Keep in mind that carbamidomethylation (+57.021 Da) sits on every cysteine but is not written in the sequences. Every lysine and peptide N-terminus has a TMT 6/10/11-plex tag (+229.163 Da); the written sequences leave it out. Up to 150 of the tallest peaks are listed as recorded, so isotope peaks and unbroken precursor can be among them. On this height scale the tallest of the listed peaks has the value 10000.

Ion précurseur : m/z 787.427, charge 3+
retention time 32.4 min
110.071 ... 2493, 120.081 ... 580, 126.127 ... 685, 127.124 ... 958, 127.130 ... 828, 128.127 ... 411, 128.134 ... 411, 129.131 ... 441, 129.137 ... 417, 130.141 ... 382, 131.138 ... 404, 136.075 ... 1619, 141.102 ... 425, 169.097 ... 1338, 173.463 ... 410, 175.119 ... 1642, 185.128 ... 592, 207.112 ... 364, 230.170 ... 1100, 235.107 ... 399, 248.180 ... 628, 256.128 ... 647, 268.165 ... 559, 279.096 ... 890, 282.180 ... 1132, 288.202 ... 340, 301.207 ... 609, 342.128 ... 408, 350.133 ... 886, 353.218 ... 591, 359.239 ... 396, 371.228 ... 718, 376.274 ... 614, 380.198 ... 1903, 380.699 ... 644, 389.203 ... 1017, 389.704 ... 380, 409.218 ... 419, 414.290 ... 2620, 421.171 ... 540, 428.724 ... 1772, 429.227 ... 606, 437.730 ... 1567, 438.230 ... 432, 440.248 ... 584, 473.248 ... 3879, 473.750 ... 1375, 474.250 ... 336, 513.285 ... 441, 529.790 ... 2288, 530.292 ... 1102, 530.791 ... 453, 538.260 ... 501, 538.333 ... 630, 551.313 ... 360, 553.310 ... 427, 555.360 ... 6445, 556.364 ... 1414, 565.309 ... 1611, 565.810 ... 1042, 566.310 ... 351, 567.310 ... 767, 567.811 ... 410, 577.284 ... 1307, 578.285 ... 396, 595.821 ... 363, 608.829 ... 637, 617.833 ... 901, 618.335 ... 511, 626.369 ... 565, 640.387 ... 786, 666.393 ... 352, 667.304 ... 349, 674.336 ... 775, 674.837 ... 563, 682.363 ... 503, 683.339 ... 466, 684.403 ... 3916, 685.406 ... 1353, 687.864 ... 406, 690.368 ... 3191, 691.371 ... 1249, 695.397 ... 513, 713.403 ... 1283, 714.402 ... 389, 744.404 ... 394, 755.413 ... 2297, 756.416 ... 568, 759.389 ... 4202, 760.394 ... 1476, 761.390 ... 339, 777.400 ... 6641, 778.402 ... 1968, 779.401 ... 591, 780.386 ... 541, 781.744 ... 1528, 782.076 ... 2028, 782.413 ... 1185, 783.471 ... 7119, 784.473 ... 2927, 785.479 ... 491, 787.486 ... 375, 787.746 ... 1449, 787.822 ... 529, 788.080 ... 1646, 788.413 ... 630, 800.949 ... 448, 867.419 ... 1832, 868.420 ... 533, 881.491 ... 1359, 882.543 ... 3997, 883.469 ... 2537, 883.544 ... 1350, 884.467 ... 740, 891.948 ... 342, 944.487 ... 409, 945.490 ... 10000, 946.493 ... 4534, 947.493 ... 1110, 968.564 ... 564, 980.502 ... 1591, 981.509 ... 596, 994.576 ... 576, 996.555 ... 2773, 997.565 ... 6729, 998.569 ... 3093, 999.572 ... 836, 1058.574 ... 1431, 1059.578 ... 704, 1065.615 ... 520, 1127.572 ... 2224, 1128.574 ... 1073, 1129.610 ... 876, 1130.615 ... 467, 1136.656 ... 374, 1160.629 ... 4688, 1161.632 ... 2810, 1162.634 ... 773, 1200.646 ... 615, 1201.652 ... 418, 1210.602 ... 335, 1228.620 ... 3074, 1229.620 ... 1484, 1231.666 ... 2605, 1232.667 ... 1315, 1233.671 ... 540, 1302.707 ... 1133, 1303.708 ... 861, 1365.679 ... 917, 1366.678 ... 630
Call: M[+15.9949]AEISPALAAYDVVEPVALR
P(correct): 99%
Runners-up: -
Share of listed intensity explained: 62% | Backbone bonds with an ion: 15 of 19 | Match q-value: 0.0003 | Protein: NADH-ubiquinone oxidoreductase 78 kDa subunit, mitochondrial (CTHT_0005960, G0RYA1) | Protein positions: 656-675 | Order taken from the database: M1-E3, P6-A7, P16-V17
Peak annotations: y1 at 175.119; y2 at 288.202; y3 at 359.239; y5 at 555.360; y6 at 684.403; y7 at 783.471; y8 at 882.543; y9 at 997.565; y10 at 1160.629; y11 at 1231.666; y12 at 1302.707; b3 at 577.284; b4 at 690.368; b5 at 777.400; b7 at 945.490; b8 at 1058.574; b9 at 1129.610; b10 at 1200.646; y5-17 at 538.333; y6-18 at 666.393; b3-64 at 513.285; b4-64 at 626.369; b5-64 at 713.403; b5-18 at 759.389; b7-64 at 881.491; b8-64 at 994.576; b9-64 at 1065.615; b10-64 at 1136.656; int PA-28 at 141.102; int PA at 169.097; int AL at 185.128; int AY-28 at 207.112; int AY at 235.107; int SPA at 256.128; int PVA at 268.165; int YD at 279.096; int PAL at 282.180; int AYD at 350.133; int PALA at 353.218; int AAYD at 421.171; imm Y at 136.075; whole tag at 230.170; tag reporter at 126.127; tag reporter at 127.124; tag reporter at 127.130; tag reporter at 128.127; tag reporter at 128.134; tag reporter at 129.131; tag reporter at 129.137; tag reporter at 130.141; tag reporter at 131.138; y5 M+1 at 556.364; b3 M+1 at 578.285; y6 M+1 at 685.406; b4 M+1 at 691.371; b5-64 M+1 at 714.402; b5-18 M+1 at 760.394; b5-18 M+2 at 761.390; b5 M+1 at 778.402; b5 M+2 at 779.401; y7 M+1 at 784.473; y7 M+2 at 785.479; y8 M+1 at 883.544; b7 M+1 at 946.493; b7 M+2 at 947.493; y9 M+1 at 998.569; y9 M+2 at 999.572; b8 M+1 at 1059.578; b9 M+1 at 1130.615; y10 M+1 at 1161.632; y10 M+2 at 1162.634; b10 M+1 at 1201.652; y11 M+1 at 1232.667; y11 M+2 at 1233.671; y12 M+1 at 1303.708

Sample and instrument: Origin (species): Thermochaetoides thermophila. Conditions of this sample: strain: CGMCC 3.17990; material: mycelium; medium: CCM medium; time: 3 days growth; temperature: 30, 50 and 55 °C mixed in one TMT set; fraction: 17. For digestion, trypsin was used. Acquisition: HCD on Q Exactive Plus.